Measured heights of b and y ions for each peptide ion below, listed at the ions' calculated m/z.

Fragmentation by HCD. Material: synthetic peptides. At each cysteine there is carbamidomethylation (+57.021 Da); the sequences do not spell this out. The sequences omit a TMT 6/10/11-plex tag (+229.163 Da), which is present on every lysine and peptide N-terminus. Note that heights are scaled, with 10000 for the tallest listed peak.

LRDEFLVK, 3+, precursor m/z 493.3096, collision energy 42
<peaks>
250.1813/900 [b2^2+]
307.6948/4900 [b3^2+]
343.2543/2400 [b1]
372.2161/4800 [b4^2+]
376.2757/10000 [y1]
445.7503/1899 [b5^2+]
475.3441/8198 [y2]
502.2923/1899 [b6^2+]
551.8265/600 [b7^2+]
588.4282/3000 [y3]
614.3823/900 [b3]
735.4966/1400 [y4]
743.4249/1100 [b4]
890.4933/1500 [b5]
1003.5774/1300 [b6]
</peaks>

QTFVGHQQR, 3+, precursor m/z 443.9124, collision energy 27
<peaks>
120.0811/3999 [immonium F]
175.1190/2400 [y1]
284.6512/5298 [y4^2+]
303.1775/1899 [y2]
313.1619/4299 [y5^2+]
362.6961/1899 [y6^2+]
431.2361/6099 [y3]
450.2505/1500 [b6^2+]
459.2765/5898 [b2]
514.2798/800 [b7^2+]
568.2950/3201 [y4]
606.3448/7700 [b3]
625.3165/10000 [y5]
705.4133/1200 [b4]
724.3849/2900 [y6]
762.4348/3899 [b5]
</peaks>

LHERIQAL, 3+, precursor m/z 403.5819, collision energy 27
<peaks>
132.1019/2600 [y1]
203.1390/900 [y2]
240.6602/700 [b2^2+]
305.1815/100 [b3^2+]
343.2543/700 [b1]
383.2321/1500 [b4^2+]
439.7741/900 [b5^2+]
480.3132/300 [b2]
503.8034/10000 [b6^2+]
539.3220/5898 [b7^2+]
600.3828/200 [y5]
729.4254/500 [y6]
</peaks>

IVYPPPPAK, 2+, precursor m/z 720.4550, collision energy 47
<peaks>
321.2128/800 [y4^2+]
343.2543/10000 [b1]
369.7392/100 [y5^2+]
376.2757/2100 [y1]
442.3227/6001 [b2]
447.3128/1100 [y2]
544.3656/4600 [y3]
605.3860/2000 [b3]
641.4184/6899 [y4]
738.4711/2200 [y5]
835.5239/400 [y6]
</peaks>

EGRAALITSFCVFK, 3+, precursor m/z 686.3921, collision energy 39
<peaks>
286.6713/800 [b3^2+]
322.1899/200 [b4^2+]
357.7084/800 [b5^2+]
359.2128/500 [b1]
376.2757/5698 [y1]
391.7253/200 [y4^2+]
414.2505/2100 [b6^2+]
470.7925/1801 [b7^2+]
521.3163/1899 [b8^2+]
523.3442/10000 [y2]
564.8323/2800 [b9^2+]
572.3354/300 [b3]
622.4125/4299 [y3]
638.3666/1500 [b10^2+]
672.3834/500 [y9^2+]
714.4096/300 [b5]
718.3819/2800 [b11^2+]
767.9161/800 [b12^2+]
782.4432/3601 [y4]
827.4937/800 [b6]
841.4503/300 [b13^2+]
849.9818/700 [y13^2+]
929.5116/1200 [y5]
940.5778/500 [b7]
1016.5436/800 [y6]
1041.6254/200 [b8]
1117.5913/700 [y7]
1128.6575/300 [b9]
1230.6754/200 [y8]
1275.7258/200 [b10]
1435.7565/100 [b11]
</peaks>

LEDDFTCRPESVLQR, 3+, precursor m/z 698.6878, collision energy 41
<peaks>
175.1190/10000 [y1]
303.1775/700 [y2]
343.2543/3501 [b1]
472.2969/2100 [b2]
492.7829/300 [y8^2+]
515.3300/1000 [y4]
572.7982/400 [y9^2+]
587.3238/3000 [b3]
602.3621/2500 [y5]
633.8029/500 [b8^2+]
696.8563/2400 [y11^2+]
702.3508/8999 [b4]
731.4046/1000 [y6]
746.8506/800 [b10^2+]
754.3698/1300 [y12^2+]
790.3666/1400 [b11^2+]
828.4574/7202 [y7]
839.9008/700 [b12^2+]
849.4192/2000 [b5]
896.4429/400 [b13^2+]
950.4669/1100 [b6]
960.4722/800 [b14^2+]
1110.4974/300 [b7]
</peaks>

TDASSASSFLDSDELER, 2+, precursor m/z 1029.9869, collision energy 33
<peaks>
175.1190/4199 [y1]
331.2179/2000 [b1]
417.2456/1600 [y3]
446.2448/7598 [b2]
517.2819/1801 [b3]
546.2882/6802 [y4]
604.3140/2300 [b4]
691.3460/1801 [b5]
748.3472/10000 [y6]
762.3831/2400 [b6]
849.4152/1600 [b7]
863.3741/1100 [y7]
936.4471/1700 [b8]
1083.5156/1400 [b9]
1123.5266/1000 [y9]
1196.5996/900 [b10]
1210.5586/1100 [y10]
1297.5907/1801 [y11]
1311.6266/4099 [b11]
1368.6278/900 [y12]
1455.6598/900 [y13]
1513.6855/1801 [b13]
1542.6918/800 [y14]
1613.7289/1801 [y15]
1642.7281/800 [b14]
1728.7559/800 [y16]
</peaks>

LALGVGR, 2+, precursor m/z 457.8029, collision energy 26
<peaks>
175.1190/5898 [y1]
232.1404/500 [y2]
343.2543/5200 [b1]
388.2303/2200 [y4]
414.2914/2900 [b2]
501.3144/2000 [y5]
527.3754/3899 [b3]
572.3515/9399 [y6]
584.3969/8101 [b4]
683.4653/10000 [b5]
740.4868/7100 [b6]
</peaks>

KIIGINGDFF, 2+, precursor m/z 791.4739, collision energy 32
<peaks>
166.0863/100 [y1]
313.1547/400 [y2]
492.3545/700 [b5^2+]
549.3760/1200 [b6^2+]
577.8867/500 [b7^2+]
587.4281/500 [b1]
635.4002/10000 [b8^2+]
708.9344/2400 [b9^2+]
813.5963/600 [b3]
870.6177/500 [b4]
983.7018/500 [b5]
1097.7446/300 [b6]
1154.7661/100 [b7]
1269.7931/600 [b8]
</peaks>